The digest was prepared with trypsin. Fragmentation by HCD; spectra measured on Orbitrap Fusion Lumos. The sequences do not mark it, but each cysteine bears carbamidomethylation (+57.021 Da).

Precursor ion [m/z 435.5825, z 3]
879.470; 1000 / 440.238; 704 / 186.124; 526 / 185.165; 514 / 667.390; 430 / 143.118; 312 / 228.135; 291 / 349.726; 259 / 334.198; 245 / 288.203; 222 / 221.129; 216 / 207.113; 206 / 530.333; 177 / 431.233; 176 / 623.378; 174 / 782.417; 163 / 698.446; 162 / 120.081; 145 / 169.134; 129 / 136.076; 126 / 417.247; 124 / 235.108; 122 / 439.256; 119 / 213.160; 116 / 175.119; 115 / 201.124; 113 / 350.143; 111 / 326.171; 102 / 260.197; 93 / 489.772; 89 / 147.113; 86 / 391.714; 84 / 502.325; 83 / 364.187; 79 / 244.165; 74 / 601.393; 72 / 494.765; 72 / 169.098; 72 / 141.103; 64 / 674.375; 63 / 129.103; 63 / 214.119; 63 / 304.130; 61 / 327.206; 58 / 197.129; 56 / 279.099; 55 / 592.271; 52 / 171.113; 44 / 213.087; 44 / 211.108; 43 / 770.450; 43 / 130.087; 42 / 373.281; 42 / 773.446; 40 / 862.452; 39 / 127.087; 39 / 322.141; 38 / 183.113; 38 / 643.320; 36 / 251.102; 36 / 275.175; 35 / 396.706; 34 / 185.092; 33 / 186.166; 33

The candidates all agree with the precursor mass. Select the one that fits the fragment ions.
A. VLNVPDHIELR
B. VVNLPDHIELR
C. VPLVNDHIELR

Final answer: A, VLNVPDHIELR. Number of matched b and y ions: 13 for A, 10 for B and 9 for C.

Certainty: firm, 99%
Annotated peaks:
175.119  y1
288.203  y2
417.247  y3
530.333  y4
667.390  y5
334.198  y5^2
782.417  y6
391.714  y6^2
879.470  y7
440.238  y7^2
489.772  y8^2
213.160  b2
327.206  b3
431.233  y7-18^2
185.165  a2
169.134  int. VP-28
185.092  int. PD-28
186.124  int. NV-28
197.129  int. VP
213.087  int. PD
214.119  int. NV
228.135  int. LN
592.271  int. PDHIE
Likely also present: GLPVEIIK (2+), giving y1 147.113, b2 171.113, y2 260.197, y3 373.281, y4 502.325, y5 601.393, y6 698.446